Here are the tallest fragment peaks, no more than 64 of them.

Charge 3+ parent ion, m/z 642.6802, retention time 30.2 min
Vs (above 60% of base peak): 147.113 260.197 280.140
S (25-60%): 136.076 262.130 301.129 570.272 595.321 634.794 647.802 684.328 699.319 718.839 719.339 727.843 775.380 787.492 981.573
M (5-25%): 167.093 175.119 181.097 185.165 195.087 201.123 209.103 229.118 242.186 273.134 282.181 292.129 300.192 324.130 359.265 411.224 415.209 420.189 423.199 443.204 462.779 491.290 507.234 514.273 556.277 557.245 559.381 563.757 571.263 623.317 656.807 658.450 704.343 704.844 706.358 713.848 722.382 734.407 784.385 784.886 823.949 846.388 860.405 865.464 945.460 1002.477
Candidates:
#1 AAHYQQFVGHEVSLVLK (high)
PTMs: none
Mass error: +1.5 ppm
Bonds covered: 15 of 16
Order not shown by the fragments: none
Peak labels: 136.08 = imm Y | 147.11 = y1 | 167.09 = internal GH-CO | 195.09 = internal GH | 201.12 = internal SL | 209.10 = internal AH | 229.12 = internal EV | 242.19 = y2-H2O | 260.20 = y2 | 262.13 = b3-H2O | 273.13 = internal HY-CO | 280.14 = b3 | 282.18 = internal VSL-H2O | 292.13 = internal YQ | 300.19 = internal VSL | 301.13 = internal HY | 324.13 = internal GHE | 359.27 = y3 | 415.21 = a4 | 420.19 = internal YQQ | 423.20 = internal VGHE | 443.20 = b4 | 462.78 = y8^2 | 491.29 = y9^2 | 557.25 = internal HYQQ | 559.38 = y5 | 570.27 = b10^2 | 571.26 = b5 | 595.32 = y15^3 | 634.79 = b11^2 | 658.45 = y6 | 684.33 = b12^2 | 699.32 = b6 | 718.84 = b13-H2O^2 | 719.34 = b13-H2O^2 M+1 | 727.84 = b13^2 | 775.38 = b14-H2O^2 | 784.39 = b14^2 | 784.89 = b14^2 M+1 | 787.49 = y7 | 823.95 = y14^2 | 846.39 = b7 | 945.46 = b8 | 981.57 = y9 | 1002.48 = b9

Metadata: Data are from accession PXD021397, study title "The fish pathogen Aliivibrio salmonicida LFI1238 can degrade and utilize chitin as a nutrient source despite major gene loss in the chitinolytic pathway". The sample was sourced from Aliivibrio salmonicida LFI1238. The sample: strain: LFI1238; medium: minimal medium with 1% beta-chitin as sole carbon source; time: mid-exponential phase. The proteins underwent trypsin digestion. Instrument: Q Exactive (fragmentation by HCD).